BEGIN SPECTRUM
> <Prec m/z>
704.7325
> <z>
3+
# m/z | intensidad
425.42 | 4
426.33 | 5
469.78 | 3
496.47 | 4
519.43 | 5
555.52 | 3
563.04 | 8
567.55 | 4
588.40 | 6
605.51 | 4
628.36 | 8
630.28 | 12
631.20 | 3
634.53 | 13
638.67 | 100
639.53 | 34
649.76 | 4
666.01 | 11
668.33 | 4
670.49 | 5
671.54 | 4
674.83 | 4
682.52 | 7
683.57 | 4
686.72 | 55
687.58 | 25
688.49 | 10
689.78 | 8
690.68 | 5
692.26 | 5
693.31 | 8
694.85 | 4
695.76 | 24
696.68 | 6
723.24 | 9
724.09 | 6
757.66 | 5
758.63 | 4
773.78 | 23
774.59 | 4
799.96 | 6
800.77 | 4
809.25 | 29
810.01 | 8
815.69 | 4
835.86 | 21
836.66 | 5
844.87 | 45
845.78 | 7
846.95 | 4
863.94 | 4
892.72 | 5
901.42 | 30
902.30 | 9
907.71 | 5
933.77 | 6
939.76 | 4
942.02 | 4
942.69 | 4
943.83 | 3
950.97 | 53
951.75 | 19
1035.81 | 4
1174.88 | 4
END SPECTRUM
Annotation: 666.01: y11(2+) | 723.24: y12(2+) +N | 773.78: y13(2+) +T | 809.25: y14(2+) +A | 844.87: y15(2+) +A | 901.42: y16(2+) +L | 950.97: y17(2+) +V | 425.42: b4 | 496.47: b5 +A | 668.33: b7 +AT | 469.78: b9(2+) +NR | 835.86: y15-H2O(2+) or y15-NH3(2+)
Peptide: VIVLAATNRPFDLDEAVIR
Probability correct: 99%
Mods: none
Theoretical neutral mass: 2111.1739 Da
Error: +0.8 ppm
Explained intensity: 32%
Bond coverage: 8 of 18
Neutral mass: 2111.176 Da
Stretches of unproven order: V1-I2, P10-R19

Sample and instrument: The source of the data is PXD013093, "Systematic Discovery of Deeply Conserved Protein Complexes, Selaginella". The sample analysed here came from Selaginella moellendorffii. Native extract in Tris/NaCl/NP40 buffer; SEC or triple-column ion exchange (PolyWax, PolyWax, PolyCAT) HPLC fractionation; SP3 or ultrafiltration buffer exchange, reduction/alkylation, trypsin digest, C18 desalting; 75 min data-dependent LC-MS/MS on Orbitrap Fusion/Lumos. Experimental condition: run type: fraction series; material: green tissue; extract: native protein extract, size exclusion chromatography; fraction: SEC fraction 05. Proteolysis was carried out with trypsin. Acquisition instrument: Orbitrap Fusion Lumos. Fragment m/z values are accurate only to about 0.5.